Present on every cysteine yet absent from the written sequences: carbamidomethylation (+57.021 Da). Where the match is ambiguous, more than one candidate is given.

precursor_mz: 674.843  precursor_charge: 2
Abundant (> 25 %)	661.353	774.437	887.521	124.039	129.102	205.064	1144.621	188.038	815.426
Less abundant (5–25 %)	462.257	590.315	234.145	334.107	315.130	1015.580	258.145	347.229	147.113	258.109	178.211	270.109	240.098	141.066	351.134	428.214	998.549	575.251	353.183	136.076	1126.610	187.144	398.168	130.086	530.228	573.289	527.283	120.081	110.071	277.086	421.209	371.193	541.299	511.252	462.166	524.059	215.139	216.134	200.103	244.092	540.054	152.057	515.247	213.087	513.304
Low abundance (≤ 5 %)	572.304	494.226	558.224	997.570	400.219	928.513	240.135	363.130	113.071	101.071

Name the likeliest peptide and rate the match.
  GM[+15.9949]EQLIAQDLSK [almost certain, 99%]

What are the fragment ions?
101.071 imm. Q, 129.102 y1-H2O, 130.086 y1-NH3, 141.066 b2-CH4SO, 147.113 y1, 200.103 int AQ, 205.064 b2, 216.134 y2-H2O, 234.145 y2, 240.098 int EQ-H2O, 244.092 int QD, 258.109 int EQ, 270.109 b3-CH4SO, 277.086 int M[+15.9949]E, 315.130 int AQD, 334.107 b3, 347.229 y3, 353.183 int EQL-H2O, 371.193 int EQL, 398.168 b4-CH4SO, 428.214 int IAQD, 462.166 b4, 462.257 y4, 511.252 b5-CH4SO, 558.224 b5-NH3, 572.304 y5-H2O, 573.289 y5-NH3, 575.251 b5, 590.315 y5, 661.353 y6, 774.437 y7, 887.521 y8, 997.570 y9-H2O, 998.549 y9-NH3, 1015.580 y9, 1126.610 y10-H2O, 1144.621 y10

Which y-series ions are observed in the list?
y1, y2, y3, y4, y5, y6, y7, y8, y9 and y10.

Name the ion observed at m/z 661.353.
That peak, m/z 661.353, is y6: the last 6 residues (AQDLSK), charge 1+.

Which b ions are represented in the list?
b2, b3, b4 and b5.